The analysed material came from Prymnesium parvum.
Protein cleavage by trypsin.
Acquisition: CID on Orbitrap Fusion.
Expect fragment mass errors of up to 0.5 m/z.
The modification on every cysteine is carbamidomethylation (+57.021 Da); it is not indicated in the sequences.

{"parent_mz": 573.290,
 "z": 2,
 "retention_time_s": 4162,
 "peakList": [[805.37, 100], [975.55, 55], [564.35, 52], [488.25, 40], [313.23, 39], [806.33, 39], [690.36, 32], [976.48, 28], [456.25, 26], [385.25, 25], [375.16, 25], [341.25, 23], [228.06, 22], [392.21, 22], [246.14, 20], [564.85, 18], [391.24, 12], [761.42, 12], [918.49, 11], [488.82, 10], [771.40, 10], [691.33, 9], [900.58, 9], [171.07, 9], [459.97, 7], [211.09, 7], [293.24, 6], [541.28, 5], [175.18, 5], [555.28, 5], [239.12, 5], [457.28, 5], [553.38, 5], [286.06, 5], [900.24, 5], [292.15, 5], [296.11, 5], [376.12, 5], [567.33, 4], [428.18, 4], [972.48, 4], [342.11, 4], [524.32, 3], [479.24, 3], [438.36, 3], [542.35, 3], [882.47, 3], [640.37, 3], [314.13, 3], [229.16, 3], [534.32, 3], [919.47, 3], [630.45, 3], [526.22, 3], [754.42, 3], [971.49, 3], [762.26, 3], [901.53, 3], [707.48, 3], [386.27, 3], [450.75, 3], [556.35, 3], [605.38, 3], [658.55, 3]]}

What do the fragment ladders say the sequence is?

Since the precursor at m/z 573.290 has charge 2+, its neutral mass is 1144.565 Da.

y ladder, read from the C-terminal end, beginning with water plus a proton (19.018):
y1 175.18: +156.16 = R
y2 246.14: +70.96 = A
y3 375.16: +129.02 = E
y4 488.25: +113.09 = L/I
y6 690.36: +202.11 = tentatively A + M, or D + S, or T + T, order unknown
y7 805.37: +115.01 = D
y8 918.49: +113.12 = L/I
y9 975.55: +57.06 = G
From the final y ion to the full peptide (MH+): 170.02 = tentatively A + V, or G + L/I, order unknown

b series, N-terminal end first, starting from the mass of a proton (1.007):
b2 171.07: +170.06 = tentatively A + V, or G + L/I, order unknown
b3 228.06: +56.99 = G
b4 341.25: +113.19 = L/I
b5 456.25: +115.00 = D
b 771.40: +315.15 = tentatively E + W, order unknown
b 900.58: +129.18 = E
b 971.49: +70.91 = A
Remaining mass between the last b ion and MH+ - H2O: 156.07 = R

Sequence with mass gaps: {170.06}GLD{202.11}LEAR. Leu and Ile weigh the same, so both are written L.

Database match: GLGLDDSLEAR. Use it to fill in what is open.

- GL: calculated 170.106, observed 170.06
- DS: calculated 202.059, observed 202.11
The whole peptide comes to 1144.572 Da, against 1144.565 measured.

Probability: 0.99
Peak annotations: {"171.07": "b2", "175.18": "y1", "228.06": "b3", "246.14": "y2", "313.23": "a4", "341.25": "b4", "375.16": "y3", "376.12": "y3 isotope", "456.25": "b5", "457.28": "b5 isotope", "488.25": "y4", "564.35": "p-H2O^2+", "640.37": "b7-H2O", "690.36": "y6", "691.33": "y6 isotope", "771.40": "b8", "805.37": "y7", "806.33": "y7 isotope", "882.47": "b9-H2O", "900.58": "b9", "918.49": "y8", "919.47": "y8 isotope", "971.49": "b10", "975.55": "y9", "976.48": "y9 isotope"}